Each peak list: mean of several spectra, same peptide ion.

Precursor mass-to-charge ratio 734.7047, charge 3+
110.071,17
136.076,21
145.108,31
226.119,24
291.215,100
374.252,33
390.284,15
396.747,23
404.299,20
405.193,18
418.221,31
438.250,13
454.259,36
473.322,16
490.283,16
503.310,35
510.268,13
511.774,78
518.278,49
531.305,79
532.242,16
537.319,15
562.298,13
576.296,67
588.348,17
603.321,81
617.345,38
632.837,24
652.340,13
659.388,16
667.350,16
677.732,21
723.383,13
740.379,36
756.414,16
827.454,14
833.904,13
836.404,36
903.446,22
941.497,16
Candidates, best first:
* (itraq4)-SWLPQANVVC(cam)YHGNAVSR: 0.99
Molecular formula: C94[13C]3H148N29[15N]O27S
Monoisotopic mass: 2201.0922 Da
Residues the ladder does not order: S1-W2, P4-Q5, G13-R18
Ion assignments: 110.071 is immonium H; 136.076 is immonium Y; 145.108 is cleaved tag; 418.221 is b2; 503.310 is a3; 510.268 is internal PQANV; 531.305 is b3; 532.242 is y9++; 603.321 is y6; 740.379 is y7; 756.414 is b5; 827.454 is b6; 836.404 is y15++; 903.446 is y8; 941.497 is b7

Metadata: Organism of origin: Plasmodium falciparum. Spectra were acquired by HCD fragmentation.